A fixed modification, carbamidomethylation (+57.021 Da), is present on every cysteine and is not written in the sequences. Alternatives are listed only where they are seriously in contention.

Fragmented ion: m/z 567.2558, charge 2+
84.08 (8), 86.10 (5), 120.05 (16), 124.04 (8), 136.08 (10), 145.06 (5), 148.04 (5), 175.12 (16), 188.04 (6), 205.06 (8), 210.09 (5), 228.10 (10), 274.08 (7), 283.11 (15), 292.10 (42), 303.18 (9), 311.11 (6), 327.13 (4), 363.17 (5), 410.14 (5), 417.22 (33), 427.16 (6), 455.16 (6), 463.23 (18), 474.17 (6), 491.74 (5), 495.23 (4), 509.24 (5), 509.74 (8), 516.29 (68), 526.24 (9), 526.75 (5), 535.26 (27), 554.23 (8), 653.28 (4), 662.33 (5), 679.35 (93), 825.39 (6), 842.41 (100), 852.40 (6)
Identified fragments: y6 at 842.41, y5 at 679.35, y4 at 516.29, b3 at 292.10, y3 at 417.22, prec-CH4SO²⁺ at 535.26, y7-CH4SO²⁺ at 463.23, y1 at 175.12, int M[Oxidation]Y-CO at 283.11, imm Y at 136.08, b3-CH4SO at 228.10, y2 at 303.18, b5-CH4SO at 554.23, int GM[Oxidation] at 205.06, b3-H2O at 274.08, a4 at 427.16, int M[Oxidation]Y at 311.11, y6-NH3 at 825.39, int M[Oxidation]YY at 474.17, b4 at 455.16, y5-NH3 at 662.33, b2 at 145.06, y7²⁺ at 495.23, int YY at 327.13
Match: SGM[Oxidation]YYVNQR, probability 99%
Modifications: oxidation on M3
Chemical formula: C48H72N14O16S
Theoretical neutral mass: 1132.4971 Da
Backbone bonds with an ion: 7 of 8
Protein match: Small ribosomal subunit protein uS2 (rpsB, A0ABM5LWD6)
Taxon: Bacillus atrophaeus
Stretches of unproven order: S1-G2

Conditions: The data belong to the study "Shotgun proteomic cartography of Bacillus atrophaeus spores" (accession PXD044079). Species sampled: Bacillus atrophaeus ATCC 9372. Spore proteins briefly migrated on SDS-PAGE, excised as a single band, trypsin digested, and analysed by LC-MS/MS on a Q Exactive HF. The enzyme used for digestion was trypsin. MS/MS acquired on Q Exactive HF.